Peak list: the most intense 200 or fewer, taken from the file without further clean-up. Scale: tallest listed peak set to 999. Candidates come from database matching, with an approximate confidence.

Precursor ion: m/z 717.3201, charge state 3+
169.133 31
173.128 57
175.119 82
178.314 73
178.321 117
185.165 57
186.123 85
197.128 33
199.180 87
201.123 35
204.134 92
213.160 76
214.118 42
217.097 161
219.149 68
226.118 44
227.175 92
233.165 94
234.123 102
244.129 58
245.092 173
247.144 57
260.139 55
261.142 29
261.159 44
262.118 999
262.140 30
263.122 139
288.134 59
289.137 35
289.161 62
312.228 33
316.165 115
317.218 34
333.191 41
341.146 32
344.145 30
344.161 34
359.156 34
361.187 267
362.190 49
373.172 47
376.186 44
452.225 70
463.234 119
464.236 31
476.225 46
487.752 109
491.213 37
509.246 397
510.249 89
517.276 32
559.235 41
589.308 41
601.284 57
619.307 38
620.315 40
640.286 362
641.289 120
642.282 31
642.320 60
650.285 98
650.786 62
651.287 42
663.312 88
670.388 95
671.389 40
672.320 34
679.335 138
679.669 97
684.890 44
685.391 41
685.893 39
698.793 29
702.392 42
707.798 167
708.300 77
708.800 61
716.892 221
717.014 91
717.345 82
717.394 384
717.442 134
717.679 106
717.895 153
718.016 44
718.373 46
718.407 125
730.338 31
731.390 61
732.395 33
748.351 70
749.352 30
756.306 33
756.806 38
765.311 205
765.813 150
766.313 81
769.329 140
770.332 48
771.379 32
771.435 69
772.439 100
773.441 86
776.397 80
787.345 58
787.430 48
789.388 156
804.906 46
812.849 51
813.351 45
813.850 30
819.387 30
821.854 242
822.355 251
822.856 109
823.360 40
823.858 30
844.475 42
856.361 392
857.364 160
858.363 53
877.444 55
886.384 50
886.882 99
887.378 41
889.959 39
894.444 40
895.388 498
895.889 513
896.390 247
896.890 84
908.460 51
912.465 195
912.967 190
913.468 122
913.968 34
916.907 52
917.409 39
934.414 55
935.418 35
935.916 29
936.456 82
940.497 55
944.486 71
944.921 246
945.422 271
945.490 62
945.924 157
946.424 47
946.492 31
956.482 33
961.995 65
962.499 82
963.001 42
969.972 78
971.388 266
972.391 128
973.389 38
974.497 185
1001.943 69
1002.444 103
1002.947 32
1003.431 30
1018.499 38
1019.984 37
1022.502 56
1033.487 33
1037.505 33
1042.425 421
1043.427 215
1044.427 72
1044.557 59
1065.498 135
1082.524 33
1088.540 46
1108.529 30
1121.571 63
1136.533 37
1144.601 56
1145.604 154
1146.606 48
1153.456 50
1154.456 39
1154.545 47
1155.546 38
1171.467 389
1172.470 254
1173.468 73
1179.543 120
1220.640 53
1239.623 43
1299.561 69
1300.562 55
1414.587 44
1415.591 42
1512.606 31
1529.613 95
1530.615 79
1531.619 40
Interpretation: FNVFLDDKEADSEMGYNR - 99%
Modifications: none
Calculated mass: 2148.9422 Da
Error: -1.7 ppm
Explained intensity: 58%
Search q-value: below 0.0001
Observed mass: 2148.938 Da
Residues whose order the peaks leave open: none
Peak assignments: 175.119 [y1], 186.123 [int. NV-CO], 214.118 [int. NV], 219.149 [int. VF-CO], 233.165 [int. FL-CO], 234.123 [a2], 244.129 [int. DK], 245.092 [b2-NH3], 247.144 [int. VF], 261.159 [int. FL], 262.118 [b2], 263.122 [b2 M+1], 289.161 [y2], 333.191 [a3], 344.145 [int. LDD], 344.161 [b3-NH3], 359.156 [int. DDK], 361.187 [b3], 362.190 [b3 M+1], 373.172 [int. DKE], 376.186 [int. FLD], 452.225 [y3], 491.213 [int. FLDD], 509.246 [y4], 510.249 [y4 M+1], 640.286 [y5], 641.289 [y5 M+1], 650.285 [y11++], 650.786 [y11++ M+1], 651.287 [y11++ M+2], 698.793 [y12-H2O++], 707.798 [y12++], 708.300 [y12++ M+1], 708.800 [y12++ M+2], 756.306 [y13-H2O++], 756.806 [y13-NH3++], 765.311 [y13++], 765.813 [y13++ M+1], 766.313 [y13++ M+2], 769.329 [y6], 770.332 [y6 M+1], 812.849 [b14-NH3++], 813.351 [b14-NH3++ M+1], 813.850 [b14-NH3++ M+2], 821.854 [y14++], 822.355 [y14++ M+1], 822.856 [y14++ M+2], 823.360 [y14++ M+3], 856.361 [y7], 857.364 [y7 M+1], 858.363 [y7 M+2], 886.384 [y15-H2O++], 886.882 [y15-NH3++], 887.378 [y15-NH3++ M+1], 895.388 [y15++], 895.889 [y15++ M+1], 896.390 [y15++ M+2], 896.890 [y15++ M+3], 944.921 [y16++], 945.422 [y16++ M+1], 945.924 [y16++ M+2], 946.424 [y16++ M+3], 971.388 [y8], 972.391 [y8 M+1], 973.389 [y8 M+2], 1001.943 [y17++], 1002.444 [y17++ M+1], 1002.947 [y17++ M+2], 1042.425 [y9], 1043.427 [y9 M+1], 1044.427 [y9 M+2], 1108.529 [b9], 1153.456 [y10-H2O], 1154.456 [y10-H2O M+1], 1171.467 [y10], 1172.470 [y10 M+1], 1173.468 [y10 M+2], 1299.561 [y11], 1300.562 [y11 M+1], 1414.587 [y12], 1415.591 [y12 M+1], 1529.613 [y13], 1530.615 [y13 M+1], 1531.619 [y13 M+2]

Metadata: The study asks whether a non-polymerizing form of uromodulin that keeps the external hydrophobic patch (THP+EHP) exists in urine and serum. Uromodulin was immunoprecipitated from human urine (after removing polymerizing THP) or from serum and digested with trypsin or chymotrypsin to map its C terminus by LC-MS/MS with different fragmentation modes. Conditions of this sample: organism: Homo sapiens; method: Orbitrap Fusion Lumos, trypsin digest, EThcD. Protease: trypsin. The experiment used HCD for fragmentation.